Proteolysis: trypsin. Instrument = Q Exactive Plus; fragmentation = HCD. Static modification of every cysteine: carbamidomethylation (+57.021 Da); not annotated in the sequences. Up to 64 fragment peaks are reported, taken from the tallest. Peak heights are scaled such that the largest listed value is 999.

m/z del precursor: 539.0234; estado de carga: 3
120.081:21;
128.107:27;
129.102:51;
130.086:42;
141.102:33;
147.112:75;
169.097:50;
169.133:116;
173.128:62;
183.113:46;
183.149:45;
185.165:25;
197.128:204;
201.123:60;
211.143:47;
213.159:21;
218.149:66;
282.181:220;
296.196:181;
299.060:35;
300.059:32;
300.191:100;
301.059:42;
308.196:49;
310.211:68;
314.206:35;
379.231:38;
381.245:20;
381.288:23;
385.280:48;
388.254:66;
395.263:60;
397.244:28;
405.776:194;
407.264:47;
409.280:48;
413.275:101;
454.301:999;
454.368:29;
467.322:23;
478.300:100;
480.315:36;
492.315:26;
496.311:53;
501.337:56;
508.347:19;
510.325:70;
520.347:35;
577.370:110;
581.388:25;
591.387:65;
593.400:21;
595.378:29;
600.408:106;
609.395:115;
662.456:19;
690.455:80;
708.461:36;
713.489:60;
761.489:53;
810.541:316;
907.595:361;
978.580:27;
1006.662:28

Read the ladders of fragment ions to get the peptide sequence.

The precursor sits at m/z 539.0234 with charge 3+, so the neutral mass is 1614.048 Da.

y-ion ladder, read starting at the C-terminus, from H2O plus a proton (19.018):
y1 147.112: +128.094 = K
y2 218.149: +71.037 = A
y4 388.254: +170.105 = a gap that could be A + V, or G + L/I
y5 501.337: +113.083 = L/I
y6 600.408: +99.071 = V
y7 713.489: +113.081 = L/I
y8 810.541: +97.052 = P
y9 907.595: +97.054 = P
y10 1006.662: +99.067 = V
Going from the last y ion to the whole peptide (MH+): 608.39 = an unread stretch

b ladder (N-terminus first), start = proton (1.007):
b2 201.123: +200.116 = a gap that could be L/I + S, or T + V
b3 300.191: +99.068 = V
b4 413.275: +113.084 = L/I
b5 510.325: +97.050 = P
b6 609.395: +99.070 = V
b7 708.461: +99.066 = V

The steps fix [gap 200.116]VLPVVPPLVL[gap 170.105]AK, where a mass stands for residues that they leave open. Read L as L or I.

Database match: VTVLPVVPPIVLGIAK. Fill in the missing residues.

- VT: calculated 200.116, observed 200.116
- GI: calculated 170.106, observed 170.105
The whole peptide comes to 1614.048 Da, against 1614.048 measured.

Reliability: 0.99
Assignments: [(454.301, "y9²⁺"), (907.595, "y9"), (810.541, "y8"), (282.181, "b3-H2O"), (197.128, "int. PV"), (405.776, "y8²⁺"), (296.196, "int. PVV"), (169.133, "int. PV-CO"), (609.395, "b6"), (577.370, "int. PPIVLG"), (600.408, "y6"), (413.275, "b4"), (300.191, "b3"), (690.455, "b7-H2O"), (147.112, "y1"), (510.325, "b5"), (310.211, "int. VLP"), (218.149, "y2"), (388.254, "y4"), (591.387, "b6-H2O"), (173.128, "a2"), (395.263, "b4-H2O"), (201.123, "b2"), (713.489, "y7"), (501.337, "y5"), (129.102, "y1-H2O"), (308.196, "int. PPI"), (409.280, "int. VLPV"), (385.280, "a4"), (407.264, "int. VPPI"), (211.143, "int. LP"), (183.113, "b2-H2O"), (183.149, "int. LP-CO"), (130.086, "y1-NH3"), (708.461, "b7"), (480.315, "int. PIVLG"), (314.206, "y3-NH3"), (520.347, "int. PPIVL"), (1006.662, "y10"), (492.315, "b5-H2O"), (185.165, "int. VL-CO"), (593.400, "int. PIVLGI"), (213.159, "int. VL")]